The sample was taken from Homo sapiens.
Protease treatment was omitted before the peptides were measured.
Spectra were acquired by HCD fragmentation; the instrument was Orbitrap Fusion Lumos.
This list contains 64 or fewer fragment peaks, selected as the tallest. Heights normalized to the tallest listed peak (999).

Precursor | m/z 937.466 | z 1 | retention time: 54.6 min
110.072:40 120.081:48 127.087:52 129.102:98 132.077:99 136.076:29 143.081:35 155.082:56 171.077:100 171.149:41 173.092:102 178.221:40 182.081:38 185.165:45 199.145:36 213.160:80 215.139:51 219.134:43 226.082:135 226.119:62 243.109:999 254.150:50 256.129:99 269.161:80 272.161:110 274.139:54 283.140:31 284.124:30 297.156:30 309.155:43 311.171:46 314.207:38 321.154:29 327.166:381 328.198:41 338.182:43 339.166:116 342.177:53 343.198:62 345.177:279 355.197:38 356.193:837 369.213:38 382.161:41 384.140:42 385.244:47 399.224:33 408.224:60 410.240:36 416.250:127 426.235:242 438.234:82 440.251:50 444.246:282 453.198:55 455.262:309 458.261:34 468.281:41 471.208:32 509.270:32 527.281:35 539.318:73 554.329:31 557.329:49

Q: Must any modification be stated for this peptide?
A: None to report.

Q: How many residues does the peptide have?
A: Number of residues: 8.

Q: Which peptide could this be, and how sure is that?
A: NQIVVSDY [98%]

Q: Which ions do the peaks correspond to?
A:
immonium Y: 136.076
y1: 182.081
b2: 243.109
a3: 328.198
b3: 356.193
y3: 384.140
b4-NH3: 438.234
b4: 455.262
b5: 554.329